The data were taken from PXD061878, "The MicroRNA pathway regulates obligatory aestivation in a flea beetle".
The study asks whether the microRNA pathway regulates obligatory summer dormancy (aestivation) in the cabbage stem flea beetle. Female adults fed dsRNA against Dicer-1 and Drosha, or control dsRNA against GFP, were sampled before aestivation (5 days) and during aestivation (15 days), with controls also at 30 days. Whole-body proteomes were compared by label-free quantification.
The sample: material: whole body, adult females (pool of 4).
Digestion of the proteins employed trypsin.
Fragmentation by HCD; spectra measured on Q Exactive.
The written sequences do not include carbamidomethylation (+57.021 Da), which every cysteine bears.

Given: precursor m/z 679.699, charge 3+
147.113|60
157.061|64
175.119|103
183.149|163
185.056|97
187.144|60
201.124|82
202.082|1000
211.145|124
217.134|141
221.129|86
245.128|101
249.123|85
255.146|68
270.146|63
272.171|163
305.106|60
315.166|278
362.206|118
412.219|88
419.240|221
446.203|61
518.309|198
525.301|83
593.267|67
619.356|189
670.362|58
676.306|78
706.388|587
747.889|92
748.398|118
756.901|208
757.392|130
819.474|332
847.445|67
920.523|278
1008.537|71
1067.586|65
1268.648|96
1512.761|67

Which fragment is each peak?
y1 +R 175.12; y2 +P 272.17; y3 +F 419.24; y4 +V 518.31; y5 +T 619.36; y6 +S 706.39; y7 +L 819.47; y8 +T 920.52; y9 +F 1067.59; y13++ 756.90; b2 +SN 202.08; b3 +L 315.17; b4 +P 412.22; b5 +L 525.30; y2-NH3 255.15; y13-H2O++ 747.89; b2-NH3 185.06; int LP-CO 183.15; int LS 201.12; int LP 211.15; int PF-CO 217.13; int FT-CO 221.13; int PF 245.13; int FT 249.12; int FTL 362.21; int PFSN 446.20

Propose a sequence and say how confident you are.
SNLPLPFSNFTLSTVFPR, 0.99

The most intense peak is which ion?
The signal at m/z 202.082 is annotated b2: the first 2 residues (SN), charge 1+.

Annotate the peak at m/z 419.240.
The signal at m/z 419.240 is annotated y3: the last 3 residues (FPR), charge 1+.

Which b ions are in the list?
b2, b3, b4 and b5.